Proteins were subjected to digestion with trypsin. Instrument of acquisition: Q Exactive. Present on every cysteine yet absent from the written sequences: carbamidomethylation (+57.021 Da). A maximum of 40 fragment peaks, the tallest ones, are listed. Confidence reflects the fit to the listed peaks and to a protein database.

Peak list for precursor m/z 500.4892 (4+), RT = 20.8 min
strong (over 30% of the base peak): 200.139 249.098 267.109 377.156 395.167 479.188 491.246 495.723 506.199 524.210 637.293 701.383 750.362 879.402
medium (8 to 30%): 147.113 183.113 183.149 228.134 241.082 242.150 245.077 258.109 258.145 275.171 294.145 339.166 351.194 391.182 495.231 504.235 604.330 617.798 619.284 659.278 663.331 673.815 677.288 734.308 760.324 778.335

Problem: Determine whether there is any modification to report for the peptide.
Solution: Negative.

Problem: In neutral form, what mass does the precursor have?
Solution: Computed: 1997.928 Da. Method: (m/z − 1.00728) × 4.

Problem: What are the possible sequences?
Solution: EHQELQNLQESGSKKED
How sure: confident, 99%
Lower-ranked matches: n/a

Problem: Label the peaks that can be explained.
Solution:
| m/z | ion |
|---|---|
| 200.139 | int(NL-CO) |
| 228.134 | int(NL) |
| 242.150 | int(LQ) |
| 245.077 | y2-H2O |
| 249.098 | b2-H2O |
| 258.109 | int(QE) |
| 258.145 | int(KE) |
| 267.109 | b2 |
| 377.156 | b3-H2O |
| 391.182 | y3 |
| 395.167 | b3 |
| 495.231 | y9-H2O^2+ |
| 495.723 | y9-NH3^2+ |
| 504.235 | y9^2+ |
| 506.199 | b4-H2O |
| 524.210 | b4 |
| 617.798 | y11^2+ |
| 619.284 | b5-H2O |
| 637.293 | b5 |
| 663.331 | y6 |
| 750.362 | y7 |
| 879.402 | b7 |

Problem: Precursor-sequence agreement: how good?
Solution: That is an error of -0.7 ppm, since the calculated m/z is 500.4895.

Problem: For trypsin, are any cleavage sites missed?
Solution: Count: 2. Location: after K14 and K15.